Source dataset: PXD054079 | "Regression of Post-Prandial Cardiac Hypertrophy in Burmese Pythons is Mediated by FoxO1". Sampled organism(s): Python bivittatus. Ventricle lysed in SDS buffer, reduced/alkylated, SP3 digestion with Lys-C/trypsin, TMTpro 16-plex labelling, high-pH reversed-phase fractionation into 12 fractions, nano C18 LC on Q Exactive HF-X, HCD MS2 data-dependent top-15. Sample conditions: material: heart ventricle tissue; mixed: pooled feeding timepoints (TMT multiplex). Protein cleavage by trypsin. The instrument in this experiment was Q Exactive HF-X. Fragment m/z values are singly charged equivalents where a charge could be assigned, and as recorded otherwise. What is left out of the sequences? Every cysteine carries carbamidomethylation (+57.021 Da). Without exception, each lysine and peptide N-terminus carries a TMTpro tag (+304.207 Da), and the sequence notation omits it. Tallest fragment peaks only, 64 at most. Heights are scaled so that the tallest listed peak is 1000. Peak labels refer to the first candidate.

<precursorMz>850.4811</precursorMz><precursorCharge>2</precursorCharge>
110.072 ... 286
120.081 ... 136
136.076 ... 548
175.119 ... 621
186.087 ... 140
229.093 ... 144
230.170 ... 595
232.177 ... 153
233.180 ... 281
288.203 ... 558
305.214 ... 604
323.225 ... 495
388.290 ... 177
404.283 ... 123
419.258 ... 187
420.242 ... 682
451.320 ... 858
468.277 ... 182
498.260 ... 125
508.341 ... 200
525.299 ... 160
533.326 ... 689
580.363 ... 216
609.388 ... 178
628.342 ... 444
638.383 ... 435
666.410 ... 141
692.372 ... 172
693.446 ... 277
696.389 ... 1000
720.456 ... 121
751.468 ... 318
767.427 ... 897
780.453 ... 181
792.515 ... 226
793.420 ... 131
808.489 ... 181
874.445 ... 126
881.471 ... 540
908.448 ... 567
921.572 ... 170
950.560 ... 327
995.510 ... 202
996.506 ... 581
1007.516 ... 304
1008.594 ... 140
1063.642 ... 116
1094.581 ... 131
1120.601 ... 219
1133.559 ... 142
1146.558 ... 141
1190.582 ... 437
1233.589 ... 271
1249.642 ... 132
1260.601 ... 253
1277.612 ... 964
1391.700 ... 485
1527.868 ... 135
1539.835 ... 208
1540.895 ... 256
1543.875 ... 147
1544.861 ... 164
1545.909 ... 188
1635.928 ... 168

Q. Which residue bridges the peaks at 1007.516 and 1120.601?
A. A difference of 113.085 is observed; it matches leucine or isoleucine (L/I), residue mass 113.084.

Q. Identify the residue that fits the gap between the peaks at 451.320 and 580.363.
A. gap=129.043; residue=glutamate (E); residue mass=129.043

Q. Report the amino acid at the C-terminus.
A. It is lysine (K).

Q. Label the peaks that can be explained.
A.
305.214	cleaved tag
419.258	b1
451.320	y1
580.363	y2
692.372	b3
693.446	y3
792.515	y4
793.420	b4
908.448	b5
1007.516	b6
1008.594	y6
1120.601	b7
1249.642	b8

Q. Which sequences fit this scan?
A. NCLTDVLEK, 0.99

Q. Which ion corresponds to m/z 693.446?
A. m/z 693.446 is due to y3, that is, the last 3 residues (LEK), charge 1+.

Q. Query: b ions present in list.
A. b1, b3, b4, b5, b6, b7 and b8.

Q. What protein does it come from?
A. Receptor expression-enhancing protein (REEP5, A0A9F2WBB8), residues 17 to 25.

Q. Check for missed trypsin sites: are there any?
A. Missed sites: 0.